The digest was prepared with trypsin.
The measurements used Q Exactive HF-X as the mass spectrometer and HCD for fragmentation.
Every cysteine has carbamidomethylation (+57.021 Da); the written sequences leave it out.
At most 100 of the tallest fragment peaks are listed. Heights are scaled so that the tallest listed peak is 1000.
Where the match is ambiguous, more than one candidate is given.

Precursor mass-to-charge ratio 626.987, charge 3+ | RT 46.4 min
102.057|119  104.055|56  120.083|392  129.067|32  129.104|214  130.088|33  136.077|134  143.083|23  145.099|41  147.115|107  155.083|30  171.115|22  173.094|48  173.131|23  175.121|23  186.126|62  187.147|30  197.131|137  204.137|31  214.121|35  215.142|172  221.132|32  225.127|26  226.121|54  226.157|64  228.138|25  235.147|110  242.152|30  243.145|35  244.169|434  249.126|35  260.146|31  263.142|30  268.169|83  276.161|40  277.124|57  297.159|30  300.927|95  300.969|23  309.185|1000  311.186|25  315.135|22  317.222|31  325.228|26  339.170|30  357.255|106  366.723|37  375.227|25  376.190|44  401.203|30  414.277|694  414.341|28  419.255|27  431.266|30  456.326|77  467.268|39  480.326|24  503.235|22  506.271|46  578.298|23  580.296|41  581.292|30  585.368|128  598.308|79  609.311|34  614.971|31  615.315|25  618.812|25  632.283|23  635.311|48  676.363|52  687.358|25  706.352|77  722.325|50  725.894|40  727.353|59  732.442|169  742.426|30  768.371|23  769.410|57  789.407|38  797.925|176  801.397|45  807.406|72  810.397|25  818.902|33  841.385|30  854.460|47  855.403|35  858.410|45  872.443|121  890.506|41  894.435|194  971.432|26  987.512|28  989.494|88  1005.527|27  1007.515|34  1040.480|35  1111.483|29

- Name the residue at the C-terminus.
  K, that is, lysine.

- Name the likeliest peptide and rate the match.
  - MKANELNALSTAEMVEK (prob. 90%)

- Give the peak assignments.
  102.057 imm E | 104.055 imm M | 129.104 y1-H2O | 130.088 y1-NH3 | 147.115 y1 | 260.146 b2 | 276.161 y2 | 375.227 y3 | 401.203 b7 2+ | 506.271 y4 | 578.298 b11-H2O 2+ | 635.311 y5 | 687.358 b6 | 706.352 y6 | 801.397 b7 | 807.406 y7 | 810.397 y15 2+ | 855.403 b8-NH3 | 858.410 b16-NH3 2+ | 872.443 b8 | 894.435 y8 | 989.494 y9-H2O | 1007.515 y9
Looks chimeric with: EINKMEEDGTFEVLPK (3+, m/z 626.99): 244.169 y2 | 357.255 y3 | 456.326 y4 | 585.368 y5 | 732.442 y6 | 890.506 y8